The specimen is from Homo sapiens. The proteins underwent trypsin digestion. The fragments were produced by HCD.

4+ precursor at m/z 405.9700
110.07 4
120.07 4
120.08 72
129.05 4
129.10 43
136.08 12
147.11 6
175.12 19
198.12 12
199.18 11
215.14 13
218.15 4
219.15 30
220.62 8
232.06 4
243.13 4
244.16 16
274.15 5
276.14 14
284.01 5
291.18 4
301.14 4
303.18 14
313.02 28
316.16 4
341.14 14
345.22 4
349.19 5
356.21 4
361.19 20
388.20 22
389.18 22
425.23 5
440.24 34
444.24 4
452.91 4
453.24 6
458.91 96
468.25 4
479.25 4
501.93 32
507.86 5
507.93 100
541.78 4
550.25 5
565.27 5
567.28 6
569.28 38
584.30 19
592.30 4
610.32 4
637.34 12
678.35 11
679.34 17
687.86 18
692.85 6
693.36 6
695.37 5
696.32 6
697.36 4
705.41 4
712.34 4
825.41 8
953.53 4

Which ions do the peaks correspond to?
y1 = 175.12; y2 = 303.18; y3 = 440.24; y3²⁺ = 220.62; y4 = 569.28; y5²⁺ = 349.19; y10²⁺ = 637.34; y10³⁺ = 425.23; y11²⁺ = 687.86; y11³⁺ = 458.91; y12³⁺ = 507.93; y4-H2O²⁺ = 276.14; a2 = 219.15; imm(H) = 110.07; imm(F) = 120.08; imm(Y) = 136.08

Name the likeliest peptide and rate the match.
VFTYRGSLKEHQR
Certainty: secure

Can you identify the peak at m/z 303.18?
The peak at m/z 303.18 comes from y2, that is, the last 2 residues (QR), charge 1+.

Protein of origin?
Zinc finger and SCAN domain-containing protein 5A (ZSCAN5A, Q9BUG6), residues 448 to 460.